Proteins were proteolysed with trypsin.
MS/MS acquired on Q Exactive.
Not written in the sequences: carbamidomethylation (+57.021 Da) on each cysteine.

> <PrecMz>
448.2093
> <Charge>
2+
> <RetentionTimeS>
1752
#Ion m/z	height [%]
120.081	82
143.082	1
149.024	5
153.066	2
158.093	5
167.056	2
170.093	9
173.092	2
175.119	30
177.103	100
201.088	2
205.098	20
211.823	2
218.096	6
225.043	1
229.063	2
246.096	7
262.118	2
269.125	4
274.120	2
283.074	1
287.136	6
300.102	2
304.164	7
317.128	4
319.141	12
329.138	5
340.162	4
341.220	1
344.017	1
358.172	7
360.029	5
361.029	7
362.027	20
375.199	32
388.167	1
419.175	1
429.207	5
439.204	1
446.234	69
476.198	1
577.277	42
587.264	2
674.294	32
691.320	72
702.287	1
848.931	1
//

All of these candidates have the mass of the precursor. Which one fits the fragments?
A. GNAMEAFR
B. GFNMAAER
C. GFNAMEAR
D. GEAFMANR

GFNMAAER, option B. b and y ions with a match: 1 for A, 8 for B, 6 for C and 1 for D.

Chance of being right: 0.99
Fragment annotation: 120.081 -> imm. F; 143.082 -> internal AA; 158.093 -> y1-NH3+; 173.092 -> internal AE-CO; 175.119 -> y1+; 177.103 -> a2+; 201.088 -> internal AE; 205.098 -> b2+; 262.118 -> internal FN; 274.120 -> internal MAA; 287.136 -> y2-NH3+; 304.164 -> y2+; 317.128 -> internal NMA; 319.141 -> b3+; 358.172 -> y3-NH3+; 375.199 -> y3+; 388.167 -> internal NMAA; 429.207 -> y4-NH3+; 439.204 -> precursor-H2O++; 446.234 -> y4+; 577.277 -> y5+; 674.294 -> y6-NH3+; 691.320 -> y6+